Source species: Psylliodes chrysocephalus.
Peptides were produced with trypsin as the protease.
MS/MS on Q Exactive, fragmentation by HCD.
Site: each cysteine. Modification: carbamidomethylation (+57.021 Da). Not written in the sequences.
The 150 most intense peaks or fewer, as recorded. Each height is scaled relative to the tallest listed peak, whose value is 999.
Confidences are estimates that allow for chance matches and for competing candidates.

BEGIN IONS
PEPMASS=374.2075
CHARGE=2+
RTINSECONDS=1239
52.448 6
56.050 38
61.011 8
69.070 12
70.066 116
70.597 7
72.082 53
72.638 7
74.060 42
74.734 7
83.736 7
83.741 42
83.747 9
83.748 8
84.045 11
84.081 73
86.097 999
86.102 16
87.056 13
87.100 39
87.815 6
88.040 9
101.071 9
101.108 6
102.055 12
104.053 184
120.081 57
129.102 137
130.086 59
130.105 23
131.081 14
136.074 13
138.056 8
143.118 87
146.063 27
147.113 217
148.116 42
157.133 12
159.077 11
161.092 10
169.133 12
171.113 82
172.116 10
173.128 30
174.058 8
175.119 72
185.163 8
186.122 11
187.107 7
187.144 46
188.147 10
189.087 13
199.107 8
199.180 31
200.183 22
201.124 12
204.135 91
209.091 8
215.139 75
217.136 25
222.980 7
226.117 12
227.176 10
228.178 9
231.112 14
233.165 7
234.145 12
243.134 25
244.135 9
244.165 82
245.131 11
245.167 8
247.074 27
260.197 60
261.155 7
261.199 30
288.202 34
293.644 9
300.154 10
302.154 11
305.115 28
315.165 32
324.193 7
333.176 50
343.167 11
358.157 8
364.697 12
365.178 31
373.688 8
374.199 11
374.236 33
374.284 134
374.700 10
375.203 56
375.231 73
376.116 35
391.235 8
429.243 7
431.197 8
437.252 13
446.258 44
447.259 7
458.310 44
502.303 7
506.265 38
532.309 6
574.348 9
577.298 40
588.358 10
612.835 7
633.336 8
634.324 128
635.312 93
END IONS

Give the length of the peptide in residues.
Residue count: 7.

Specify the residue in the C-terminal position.
That is lysine (K).

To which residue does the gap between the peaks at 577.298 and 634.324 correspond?
The gap amounts to 57.026; the matching residue is glycine (G) at residue mass 57.021.

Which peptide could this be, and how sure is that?
LGMIEGK
Certainty: very high

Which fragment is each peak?
imm E-H2O at 84.05, imm K-NH3 at 84.08, imm L/I at 86.10, imm L/I 13C at 87.10, imm K at 101.11, imm E at 102.06, imm M at 104.05, y(1)-H2O at 129.10, y(1)-NH3 at 130.09, y(1)-H2O 13C at 130.11, a(2) at 143.12, y(1) at 147.11, y(1) 13C at 148.12, b(2) at 171.11, b(2) 13C at 172.12, y(2)-H2O at 186.12, y(2)-NH3 at 187.11, y(2) at 204.14, internal-IE-CO at 215.14, internal-MI-CO at 217.14, internal-IE at 243.13, internal-IE 13C at 244.14, internal-MI at 245.13, internal-IEG at 300.15, b(3) at 302.15, y(3)-H2O at 315.17, y(3) at 333.18, internal-GMIE at 431.20, y(4) at 446.26, y(4) 13C at 447.26, y(5) at 577.30, y(6) at 634.32

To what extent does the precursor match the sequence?
With a calculated m/z of 374.2071, the error comes to +1.1 ppm.

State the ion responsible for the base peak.
m/z 86.097 = imm L/I; the immonium ion of leucine or isoleucine.

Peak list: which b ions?
b2 and b3.

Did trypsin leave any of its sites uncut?
There are none.